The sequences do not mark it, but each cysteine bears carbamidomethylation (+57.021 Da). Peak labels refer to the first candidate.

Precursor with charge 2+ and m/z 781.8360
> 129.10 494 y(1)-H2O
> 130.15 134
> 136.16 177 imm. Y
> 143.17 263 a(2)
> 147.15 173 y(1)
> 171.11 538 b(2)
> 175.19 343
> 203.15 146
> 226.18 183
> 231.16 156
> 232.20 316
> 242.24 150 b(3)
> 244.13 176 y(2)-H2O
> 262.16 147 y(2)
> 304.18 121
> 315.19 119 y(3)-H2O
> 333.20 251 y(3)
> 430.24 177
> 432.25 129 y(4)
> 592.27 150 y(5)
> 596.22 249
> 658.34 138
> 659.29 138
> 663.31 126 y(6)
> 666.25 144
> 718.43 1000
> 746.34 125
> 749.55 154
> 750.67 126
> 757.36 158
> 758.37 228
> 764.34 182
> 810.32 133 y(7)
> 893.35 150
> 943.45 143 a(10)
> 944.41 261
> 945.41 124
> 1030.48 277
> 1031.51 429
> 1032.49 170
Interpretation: VAASGGYM[Oxidation]M[Oxidation]ACVADK
Assignment confidence: 99%
PTMs: oxidation on M8 and oxidation on M9
Cleavages seen: 9 of 14
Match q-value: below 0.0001
Protein: Probable protease SohB (sohB, P0AG14)
Species: Escherichia coli
Order not fixed by the main ion series: V1-A2, S4-M8

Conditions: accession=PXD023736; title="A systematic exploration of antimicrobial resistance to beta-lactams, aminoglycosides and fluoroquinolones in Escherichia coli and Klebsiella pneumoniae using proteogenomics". Sample origin: Escherichia coli. Clinical Escherichia coli and Klebsiella pneumoniae isolates were profiled by whole genome sequencing, broth microdilution susceptibility testing and shotgun proteomics to see which antimicrobial resistance proteins can be detected by LC-MS/MS and explain resistance to beta-lactams, aminoglycosides and fluoroquinolones. Protein abundances, including porins, were compared between resistant and susceptible isolates. Experimental condition: material: cell pellet; medium: Mueller-Hinton II broth; time: overnight culture. The protein sample was treated with trypsin for digestion. Peptides were fragmented with HCD and the spectra were recorded on Orbitrap Fusion Lumos. The fragment scans are low resolution (about ±0.5 m/z).